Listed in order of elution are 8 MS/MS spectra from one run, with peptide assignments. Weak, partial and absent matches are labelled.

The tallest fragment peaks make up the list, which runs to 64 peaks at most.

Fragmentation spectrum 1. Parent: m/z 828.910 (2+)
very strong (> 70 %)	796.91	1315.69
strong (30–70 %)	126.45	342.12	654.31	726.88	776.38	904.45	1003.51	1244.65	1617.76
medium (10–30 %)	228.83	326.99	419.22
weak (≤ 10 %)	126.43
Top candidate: M[+15.9949]GHAGAIVAGGKGDANSK
P(correct): 90%
Elemental formula: C67H113N23O24S
Matched intensity: 69%
Order not shown by the fragments: M1-G2, G5-I7, A9-G10, G11-D14, A15-K18
Peak identities: 1315.69 -> y15 | 1244.65 -> y14 | 342.12 -> b3 | 654.31 -> b7 | 726.88 -> y16^2+ | 904.45 -> y10 | 1003.51 -> y11 | 776.38 -> y8 | 419.22 -> y4

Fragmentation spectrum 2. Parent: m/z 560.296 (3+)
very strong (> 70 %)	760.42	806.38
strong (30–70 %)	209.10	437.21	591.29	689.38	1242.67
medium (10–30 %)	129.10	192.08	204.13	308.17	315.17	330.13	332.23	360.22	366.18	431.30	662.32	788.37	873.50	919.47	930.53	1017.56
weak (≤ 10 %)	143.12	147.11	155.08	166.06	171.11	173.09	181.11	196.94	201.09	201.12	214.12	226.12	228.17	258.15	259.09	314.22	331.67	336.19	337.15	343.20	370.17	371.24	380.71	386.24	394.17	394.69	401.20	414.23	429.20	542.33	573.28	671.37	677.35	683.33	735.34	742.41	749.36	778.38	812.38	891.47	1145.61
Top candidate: AHVEPGASGLAEEVKGK
P(correct): 99%
Elemental formula: C72H119N21O25
Matched intensity: 89%
Order not shown by the fragments: A1-H2
Peak identities: 760.42 -> y7 | 806.38 -> b9 | 209.10 -> b2 | 689.38 -> y6 | 437.21 -> b4 | 591.29 -> b6 | 1242.67 -> y13 | 129.10 -> y1-H2O | 788.37 -> b9-H2O | 308.17 -> b3 | 662.32 -> b7 | 332.23 -> y3 | 930.53 -> y9 | 204.13 -> y2 | 431.30 -> y4 | 919.47 -> b10 | 1017.56 -> y10 | 366.18 -> b8-H2O^2+ | 330.13 -> internal AEE | 873.50 -> y8 | 201.09 -> internal AE | 181.11 -> a2 | 671.37 -> y6-H2O | 228.17 -> internal VK | 380.71 -> y7^2+ | 429.20 -> internal AEEV | 394.69 -> b9-H2O^2+ | 143.12 -> internal GL-CO | 414.23 -> internal EVKG | 314.22 -> y3-H2O | 173.09 -> internal AE-CO | 749.36 -> b8 | 742.41 -> y7-H2O | 542.33 -> y5-H2O | 147.11 -> y1 | 677.35 -> y14-H2O^2+ | 259.09 -> internal EE | 331.67 -> b7^2+ | 1145.61 -> y12 | 573.28 -> b6-H2O | 258.15 -> internal SGL | 171.11 -> internal GL | 155.08 -> internal PG | 226.12 -> internal PGA | 891.47 -> a10 | 336.19 -> y6-H2O^2+ | 778.38 -> a9 | 370.17 -> internal PGASG

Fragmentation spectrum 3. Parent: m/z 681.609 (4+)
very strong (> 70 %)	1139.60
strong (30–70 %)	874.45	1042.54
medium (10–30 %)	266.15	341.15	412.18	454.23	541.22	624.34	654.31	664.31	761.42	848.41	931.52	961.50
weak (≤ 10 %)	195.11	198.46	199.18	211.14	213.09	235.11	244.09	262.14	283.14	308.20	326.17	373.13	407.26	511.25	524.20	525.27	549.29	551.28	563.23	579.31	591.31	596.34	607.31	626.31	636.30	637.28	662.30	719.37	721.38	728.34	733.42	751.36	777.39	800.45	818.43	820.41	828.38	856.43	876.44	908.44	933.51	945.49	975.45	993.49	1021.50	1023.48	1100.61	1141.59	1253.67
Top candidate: VAPDQLPPLPANEELPPAPIDSSIDK
P(correct): 99%
Elemental formula: C122H195N29O41
Matched intensity: 79%
Order not shown by the fragments: V1-Q5, A11-L15, S22-I24, D25-K26
Peak identities: 1139.60 -> y11 | 874.45 -> y8 | 1042.54 -> y10 | 624.34 -> b6 | 848.41 -> y16^2+ | 541.22 -> internal PANEE | 341.15 -> internal PDQ | 654.31 -> internal PANEEL | 931.52 -> b9 | 664.31 -> y6 | 454.23 -> internal PDQL | 266.15 -> internal PPA | 412.18 -> internal APDQ | 721.38 -> b7 | 551.28 -> internal PDQLP | 993.49 -> y19-NH3^2+ | 777.39 -> y7 | 549.29 -> y5 | 283.14 -> internal PAN | 607.31 -> b6-NH3 | 262.14 -> y2 | 195.11 -> internal PP | 308.20 -> internal LPP | 591.31 -> internal PPAPID | 244.09 -> internal DQ | 511.25 -> b5 | 596.34 -> a6 | 373.13 -> internal NEE | 945.49 -> y9 | 211.14 -> internal LP | 326.17 -> internal PID | 213.09 -> internal PD | 818.43 -> b8 | 856.43 -> y8-H2O

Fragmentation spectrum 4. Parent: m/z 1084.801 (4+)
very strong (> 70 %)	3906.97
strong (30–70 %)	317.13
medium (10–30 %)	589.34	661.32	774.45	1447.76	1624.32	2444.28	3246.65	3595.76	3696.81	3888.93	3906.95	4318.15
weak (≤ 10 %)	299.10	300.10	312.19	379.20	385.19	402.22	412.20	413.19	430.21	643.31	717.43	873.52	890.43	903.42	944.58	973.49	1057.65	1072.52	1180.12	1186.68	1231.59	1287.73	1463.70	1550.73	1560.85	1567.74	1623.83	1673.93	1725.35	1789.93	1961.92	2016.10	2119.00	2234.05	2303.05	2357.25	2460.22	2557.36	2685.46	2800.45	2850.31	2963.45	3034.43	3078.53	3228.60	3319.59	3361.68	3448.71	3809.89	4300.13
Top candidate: QGMLPLTFSDPADYDKLSPEDKVDILC[+57.0215]TELAVGKPITMK
P(correct): 99%
Elemental formula: C192H311N45O62S3
Matched intensity: 82%
Order not shown by the fragments: Q1-M3, P11-A12, D13-Y14, P19-D21, K22-D24, L30-A31, P35-I36, T37-K39
Peak identities: 3906.97 -> y35 | 317.13 -> b3 | 3696.81 -> y33 | 3246.65 -> y29 | 3595.76 -> y32 | 774.45 -> y7 | 589.34 -> y5 | 1447.76 -> y13 | 3888.93 -> y35-H2O | 2444.28 -> y22 | 661.32 -> internal PLTFSD | 1624.32 -> y29^2+ iso1 | 873.52 -> y8 | 2357.25 -> y21 | 3448.71 -> y31 | 1560.85 -> y14 | 3809.89 -> y34 | 430.21 -> b4 | 1057.65 -> y10 | 300.10 -> b3-NH3 | 2685.46 -> y24 | 2016.10 -> y18 | 312.19 -> internal PLT | 412.20 -> b4-H2O | 1623.83 -> y29^2+ | 1072.52 -> b10-H2O | 402.22 -> a4 | 2557.36 -> y23 | 413.19 -> b4-NH3 | 1287.73 -> y12 | 1673.93 -> y15 | 379.20 -> y3 | 3361.68 -> y30 | 3228.60 -> y29-H2O | 717.43 -> y6 | 890.43 -> b16^2+ | 1186.68 -> y11 | 1961.92 -> b18-H2O | 3078.53 -> y27 | 2800.45 -> y25 | 2303.05 -> b21-H2O

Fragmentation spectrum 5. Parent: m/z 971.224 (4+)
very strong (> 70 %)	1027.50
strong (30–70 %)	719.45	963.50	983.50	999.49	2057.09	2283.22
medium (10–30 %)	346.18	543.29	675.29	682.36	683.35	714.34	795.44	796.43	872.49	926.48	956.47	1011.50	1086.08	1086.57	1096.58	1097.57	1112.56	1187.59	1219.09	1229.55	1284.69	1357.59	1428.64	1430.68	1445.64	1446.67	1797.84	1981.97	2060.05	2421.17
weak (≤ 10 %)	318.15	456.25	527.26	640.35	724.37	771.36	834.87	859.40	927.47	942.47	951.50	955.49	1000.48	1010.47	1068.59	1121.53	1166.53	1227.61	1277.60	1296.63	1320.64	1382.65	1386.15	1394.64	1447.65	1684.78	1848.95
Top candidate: LARDPEIMGIM[+15.9949]SDPVMQAILQQAQSDPAALSEHM[+15.9949]R
P(correct): 40%
Lower-ranked matches: LARDPEIMGIMSDPVM[+15.9949]QAILQQAQSDPAALSEHM[+15.9949]R (30%); LARDPEIM[+15.9949]GIMSDPVMQAILQQAQSDPAALSEHM[+15.9949]R (20%)
Peak identities for the first candidate: 1027.50 -> y9 | 983.50 -> b9 | 963.50 -> y9-CH4SO | 795.44 -> b7 | 1229.55 -> y11 | 682.36 -> b6 | 1219.09 -> y22^2+ | 1981.97 -> y18 | 1096.58 -> b10 | 675.29 -> y5 | 1797.84 -> y16 | 926.48 -> b8 | 1187.59 -> b33^3+ | 1428.64 -> y13 | 714.34 -> b13-H2O^2+ | 955.49 -> a9 | 1684.78 -> y15 | 640.35 -> internal PVMQAI | 1227.61 -> b22^2+ | 456.25 -> b4 | 859.40 -> y7 | 527.26 -> internal PVMQA | 318.15 -> internal GIM[+15.9949] | 724.37 -> y6-CH4SO | 1068.59 -> a10 | 1010.47 -> y9-NH3

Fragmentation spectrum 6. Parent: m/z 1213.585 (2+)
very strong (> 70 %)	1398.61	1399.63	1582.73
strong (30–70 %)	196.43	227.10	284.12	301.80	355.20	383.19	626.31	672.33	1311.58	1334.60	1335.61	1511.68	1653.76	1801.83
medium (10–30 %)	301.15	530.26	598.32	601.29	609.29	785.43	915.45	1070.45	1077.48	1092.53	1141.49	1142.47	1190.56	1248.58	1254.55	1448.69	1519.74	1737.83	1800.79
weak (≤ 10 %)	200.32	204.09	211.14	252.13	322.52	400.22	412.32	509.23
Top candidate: SGVPEGVFAAISGLANAM[+15.9949]EEDFAK
P(correct): 90%
Elemental formula: C106H164N26O37S
Matched intensity: 46%
Order not shown by the fragments: S1-V7, N16-E19, E20-K24
Peak identities: 1582.73 -> y15 | 1398.61 -> y13 | 383.19 -> internal GVPE | 284.12 -> internal PEG | 1311.58 -> y12 | 1511.68 -> y14 | 626.31 -> b7 | 1653.76 -> y16 | 1070.45 -> y9 | 530.26 -> internal PEGVF | 601.29 -> internal PEGVFA | 915.45 -> b10 | 1254.55 -> y11 | 1141.49 -> y10 | 1077.48 -> y10-CH4SO | 609.29 -> y5 | 1190.56 -> y11-CH4SO | 509.23 -> b6-H2O

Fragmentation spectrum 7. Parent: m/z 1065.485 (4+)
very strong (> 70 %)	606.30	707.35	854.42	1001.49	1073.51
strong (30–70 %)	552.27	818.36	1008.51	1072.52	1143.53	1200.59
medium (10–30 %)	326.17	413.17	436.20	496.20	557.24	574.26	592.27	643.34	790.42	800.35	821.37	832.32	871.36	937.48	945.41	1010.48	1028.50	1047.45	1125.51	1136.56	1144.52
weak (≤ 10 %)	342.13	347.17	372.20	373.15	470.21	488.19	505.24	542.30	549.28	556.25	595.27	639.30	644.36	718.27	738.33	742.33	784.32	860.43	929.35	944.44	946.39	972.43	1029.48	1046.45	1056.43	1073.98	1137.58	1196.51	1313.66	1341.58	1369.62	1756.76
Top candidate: QAFGTSPEPLDPEGETVEETPQM[+15.9949]DTENLQAFFTGLM[+15.9949]NR
P(correct): 90%
Elemental formula: C182H276N46O68S2
Matched intensity: 65%
Order not shown by the fragments: Q1-F3, G4-T5, P7-E8, P9-L10, P12-E13, G14-N27, M36-R38
Peak identities: 1001.49 -> y8 | 854.42 -> y7 | 606.30 -> y5 | 707.35 -> y6 | 1072.52 -> y9 | 818.36 -> b8 | 1143.53 -> b11 | 1200.59 -> y10 | 552.27 -> internal PEPLD | 937.48 -> y8-CH4SO | 800.35 -> b8-H2O | 790.42 -> y7-CH4SO | 1028.50 -> b10 | 413.17 -> internal PEGE | 592.27 -> b6 | 1125.51 -> b11-H2O | 436.20 -> y3 | 574.26 -> b6-H2O | 1010.48 -> b10-H2O | 718.27 -> internal PQM[+15.9949]DTE | 1369.62 -> b13 | 549.28 -> y4 | 1313.66 -> y11 | 373.15 -> internal PQM[+15.9949] | 342.13 -> internal DPE | 542.30 -> y5-CH4SO | 347.17 -> b3 | 505.24 -> b5 | 372.20 -> y3-CH4SO

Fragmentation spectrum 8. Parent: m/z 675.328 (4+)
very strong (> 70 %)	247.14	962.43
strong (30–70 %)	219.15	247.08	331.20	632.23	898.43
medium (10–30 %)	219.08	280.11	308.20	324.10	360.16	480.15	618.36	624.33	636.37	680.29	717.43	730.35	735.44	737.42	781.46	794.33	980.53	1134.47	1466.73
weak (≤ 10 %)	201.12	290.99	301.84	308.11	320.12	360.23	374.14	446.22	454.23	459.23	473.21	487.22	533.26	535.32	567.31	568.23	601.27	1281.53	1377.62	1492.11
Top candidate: VFLPPIGGLTVYC[+57.0215]FGDPANM[+15.9949]SDPSK
P(correct): 90%
Elemental formula: C122H184N28O37S2
Matched intensity: 64%
Order not shown by the fragments: V1-F2, P4-G8, L9-C13, G15-D16, P17-A18, P23-K25
Peak identities: 962.43 -> y9 | 247.14 -> b2 | 331.20 -> y3 | 219.15 -> a2 | 898.43 -> y9-CH4SO | 632.23 -> internal PANM[+15.9949]SD | 324.10 -> internal YC[+57.0215] | 794.33 -> y7 | 781.46 -> b8 | 280.11 -> internal C[+57.0215]F-CO | 1134.47 -> y11 | 308.20 -> internal LPP | 680.29 -> y6 | 480.15 -> internal C[+57.0215]FGD | 1281.53 -> y12 | 320.12 -> internal FGD | 535.32 -> internal PPIGGL | 360.23 -> b3 | 473.21 -> y9-NH3^2+ | 308.11 -> internal C[+57.0215]F | 446.22 -> y4 | 533.26 -> y5 | 201.12 -> internal TV
Likely co-fragmented peptide: DMIVVPEM[+15.9949]IGSVIGIYSGK (3+), giving 247.08 -> b2 | 360.16 -> b3 | 459.23 -> b4 | 567.31 -> y5 | 624.33 -> y6 | 737.42 -> y7

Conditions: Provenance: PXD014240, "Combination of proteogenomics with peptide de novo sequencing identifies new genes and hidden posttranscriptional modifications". The origin of the sample is Sordaria macrospora. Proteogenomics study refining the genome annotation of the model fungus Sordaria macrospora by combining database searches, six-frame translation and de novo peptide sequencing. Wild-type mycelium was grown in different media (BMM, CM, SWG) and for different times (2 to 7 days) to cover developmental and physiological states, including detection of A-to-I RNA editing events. The sample: strain: R19027 (wild type); genotype: wild type; genome: PRJNA391581; material: mycelium; time: 7 days; medium: BMM liquid medium; method: trypsin digestion, pH 8. enzyme=trypsin.